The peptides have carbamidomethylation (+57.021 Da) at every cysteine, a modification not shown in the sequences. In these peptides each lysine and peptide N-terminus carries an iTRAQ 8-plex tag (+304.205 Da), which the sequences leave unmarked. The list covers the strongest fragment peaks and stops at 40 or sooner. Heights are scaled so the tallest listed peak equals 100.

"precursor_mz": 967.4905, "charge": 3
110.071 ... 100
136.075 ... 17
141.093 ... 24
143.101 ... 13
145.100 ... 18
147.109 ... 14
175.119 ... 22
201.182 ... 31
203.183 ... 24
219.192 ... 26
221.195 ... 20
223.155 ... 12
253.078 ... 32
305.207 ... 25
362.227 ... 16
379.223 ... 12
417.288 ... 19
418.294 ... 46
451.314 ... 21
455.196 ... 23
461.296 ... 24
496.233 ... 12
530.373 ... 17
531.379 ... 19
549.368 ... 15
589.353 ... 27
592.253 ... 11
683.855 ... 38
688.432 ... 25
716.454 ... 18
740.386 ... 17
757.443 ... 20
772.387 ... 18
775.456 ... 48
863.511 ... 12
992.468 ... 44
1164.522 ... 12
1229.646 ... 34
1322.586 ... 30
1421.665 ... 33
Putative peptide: GVQVSPPMEHIVSAGDGYPWWQR
Certainty: very high
Could also be: n/a
Modifications: only the fixed ones
Molecular formula: C125[13C]7H194N35[15N]O36S
Calculated monoisotopic mass: 2899.4382 Da
Intensity explained: 57%
Bonds covered: 13 of 22
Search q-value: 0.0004
Peaks accounted for: 110.071 -> immonium H; 136.075 -> immonium Y; 175.119 -> y1; 362.227 -> b1; 455.196 -> internal-PPME; 461.296 -> b2; 589.353 -> b3; 592.253 -> internal-PPMEH; 683.855 -> b10 2+; 688.432 -> b4; 740.386 -> b11 2+; 757.443 -> b5-H2O; 772.387 -> y5; 775.456 -> b5; 992.468 -> y7; 1164.522 -> y9; 1229.646 -> b9; 1322.586 -> y11; 1421.665 -> y12

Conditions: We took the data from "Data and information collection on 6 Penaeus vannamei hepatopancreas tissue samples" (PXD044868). Organism: Penaeus vannamei. Conditions of this sample: material: hepatopancreas; treatment: white spot syndrome virus infection; time: 12 h post infection. The enzyme used for digestion was trypsin. Acquisition instrument: Q Exactive HF.